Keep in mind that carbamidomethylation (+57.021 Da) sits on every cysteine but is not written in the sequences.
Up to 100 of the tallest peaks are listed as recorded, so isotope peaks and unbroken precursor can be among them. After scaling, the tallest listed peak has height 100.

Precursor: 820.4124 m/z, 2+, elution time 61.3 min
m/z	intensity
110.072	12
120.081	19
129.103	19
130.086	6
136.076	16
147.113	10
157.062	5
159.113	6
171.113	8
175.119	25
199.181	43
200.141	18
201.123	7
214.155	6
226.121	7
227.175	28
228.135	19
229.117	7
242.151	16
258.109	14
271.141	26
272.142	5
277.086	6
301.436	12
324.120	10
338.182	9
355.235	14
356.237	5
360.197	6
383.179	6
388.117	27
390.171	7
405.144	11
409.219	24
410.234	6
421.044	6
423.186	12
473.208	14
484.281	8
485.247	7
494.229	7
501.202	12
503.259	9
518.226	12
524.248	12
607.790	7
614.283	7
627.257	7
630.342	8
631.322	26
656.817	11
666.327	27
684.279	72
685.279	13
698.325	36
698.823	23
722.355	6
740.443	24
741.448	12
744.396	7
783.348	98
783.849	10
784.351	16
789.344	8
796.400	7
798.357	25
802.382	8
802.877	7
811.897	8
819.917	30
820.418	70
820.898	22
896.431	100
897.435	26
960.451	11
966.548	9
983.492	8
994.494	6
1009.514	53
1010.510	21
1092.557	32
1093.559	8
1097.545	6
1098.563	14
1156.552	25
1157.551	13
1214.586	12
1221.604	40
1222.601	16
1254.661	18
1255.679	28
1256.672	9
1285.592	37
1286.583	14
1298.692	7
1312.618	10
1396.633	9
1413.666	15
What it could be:
#1 LLQEM[Oxidation]ILVCDAYR (confidence 0.99)
Modified residues: oxidation on M5; Formula: C71H118N18O22S2; Mass error: -0.4 ppm; Explained intensity: 62%; Bonds covered: 11 of 12; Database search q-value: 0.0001; Order not fixed by the main ion series: none
Fragment ions: y1+ = 175.119 | y2+ = 338.182 | y3+ = 409.219 | y4+ = 524.248 | y5+ = 684.279 | y6+ = 783.348 | y7+ = 896.431 | y8+ = 1009.514 | y9+ = 1156.552 | y10+ = 1285.592 | y11+ = 1413.666 | b2+ = 227.175 | b3+ = 355.235 | b4+ = 484.281 | b5+ = 631.322 | b6+ = 744.396 | y9-CH4SO+ = 1092.557 | y10-CH4SO+ = 1221.604 | y11-NH3+ = 1396.633 | y11-H2O++ = 698.325 | b5-NH3+ = 614.283 | b9-H2O+ = 1098.563 | b10-NH3+ = 1214.586 | a2+ = 199.181 | p-NH3++ = 811.897 | p++ = 820.418 | int. LQ-CO = 214.155 | int. LQ = 242.151 | int. QE = 258.109 | int. EM[Oxidation] = 277.086 | int. EM[Oxidation]I = 390.171 | int. QEM[Oxidation] = 405.144 | int. LQEM[Oxidation] = 518.226 | Y immonium = 136.076 | b3+ isotope = 356.237 | y5+ isotope = 685.279 | y11-H2O++ isotope = 698.823 | y6+ isotope = 784.351 | y7+ isotope = 897.435 | y8+ isotope = 1010.510 | y9-CH4SO+ isotope = 1093.559 | y9+ isotope = 1157.551 | y10-CH4SO+ isotope = 1222.601

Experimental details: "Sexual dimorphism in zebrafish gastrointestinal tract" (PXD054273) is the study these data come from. Source organism: Danio rerio. Sample details: material: gastrointestinal tract. Digestion was done with trypsin. Run on Q Exactive HF, fragmented with HCD.